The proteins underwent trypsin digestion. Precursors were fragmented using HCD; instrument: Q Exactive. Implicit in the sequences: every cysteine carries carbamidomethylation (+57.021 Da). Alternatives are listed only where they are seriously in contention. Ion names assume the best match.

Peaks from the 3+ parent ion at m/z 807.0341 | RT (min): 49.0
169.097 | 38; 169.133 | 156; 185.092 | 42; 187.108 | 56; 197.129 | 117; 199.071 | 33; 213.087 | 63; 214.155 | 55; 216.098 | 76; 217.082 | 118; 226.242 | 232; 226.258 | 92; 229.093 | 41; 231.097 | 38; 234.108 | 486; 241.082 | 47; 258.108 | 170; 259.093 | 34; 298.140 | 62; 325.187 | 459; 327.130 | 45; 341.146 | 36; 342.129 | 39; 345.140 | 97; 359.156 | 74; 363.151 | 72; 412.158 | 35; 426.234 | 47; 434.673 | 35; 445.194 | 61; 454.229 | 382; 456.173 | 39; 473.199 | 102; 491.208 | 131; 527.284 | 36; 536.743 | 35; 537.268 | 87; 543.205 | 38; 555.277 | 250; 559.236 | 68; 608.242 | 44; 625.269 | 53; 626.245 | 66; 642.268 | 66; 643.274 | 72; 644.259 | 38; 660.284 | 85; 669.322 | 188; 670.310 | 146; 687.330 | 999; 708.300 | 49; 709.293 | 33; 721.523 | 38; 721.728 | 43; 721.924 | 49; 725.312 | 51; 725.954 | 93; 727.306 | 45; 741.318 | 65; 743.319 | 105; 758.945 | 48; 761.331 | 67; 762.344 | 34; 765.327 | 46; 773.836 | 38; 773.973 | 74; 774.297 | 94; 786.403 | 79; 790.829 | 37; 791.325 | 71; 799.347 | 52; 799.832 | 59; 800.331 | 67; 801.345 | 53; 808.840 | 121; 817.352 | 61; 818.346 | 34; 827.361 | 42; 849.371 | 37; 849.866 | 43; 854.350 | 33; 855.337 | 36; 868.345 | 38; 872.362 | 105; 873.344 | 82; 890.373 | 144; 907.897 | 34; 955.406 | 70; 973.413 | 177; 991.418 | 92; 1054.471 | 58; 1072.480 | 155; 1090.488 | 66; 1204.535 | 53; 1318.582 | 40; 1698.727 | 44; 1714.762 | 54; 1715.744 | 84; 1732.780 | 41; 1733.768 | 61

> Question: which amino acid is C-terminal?
N (asparagine).

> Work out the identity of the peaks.
| m/z | ion |
|---|---|
| 169.097 | b2-H2O |
| 169.133 | int. VP-CO |
| 187.108 | b2 |
| 197.129 | int. VP |
| 213.087 | int. TE-H2O |
| 216.098 | y2-H2O |
| 217.082 | y2-NH3 |
| 229.093 | int. NN |
| 231.097 | int. TE |
| 234.108 | y2 |
| 241.082 | int. EE-H2O |
| 258.108 | int. QE |
| 259.093 | int. EE |
| 298.140 | b3-H2O |
| 325.187 | int. PVQ |
| 341.146 | int. QET-H2O |
| 345.140 | y3-H2O |
| 359.156 | int. QET |
| 363.151 | y3 |
| 445.194 | b4 |
| 454.229 | int. PVQE |
| 473.199 | y4-H2O |
| 491.208 | y4 |
| 555.277 | int. PVQET |
| 559.236 | b5 |
| 642.268 | b6-H2O |
| 660.284 | b6 |
| 669.322 | y6-H2O |
| 670.310 | y6-NH3 |
| 687.330 | y6 |
| 743.319 | b7-H2O |
| 761.331 | b7 |
| 786.403 | y7 |
| 872.362 | b8-H2O |
| 873.344 | b8-NH3 |
| 890.373 | b8 |
| 973.413 | b9-H2O |
| 991.418 | b9 |
| 1072.480 | b10-H2O |
| 1090.488 | b10 |
| 1204.535 | b11 |
| 1318.582 | b12 |
| 1714.762 | b16-H2O |
| 1715.744 | b16-NH3 |

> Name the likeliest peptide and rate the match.
VSEENTTETVNNNNSVPVQETN
P(correct): 99%
Other possibilities: none

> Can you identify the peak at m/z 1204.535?
m/z 1204.535 corresponds to b11, i.e. the first 11 residues (VSEENTTETVN), charge 1+.

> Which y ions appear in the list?
y2, y3, y4, y6 and y7.

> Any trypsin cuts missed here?
It has none.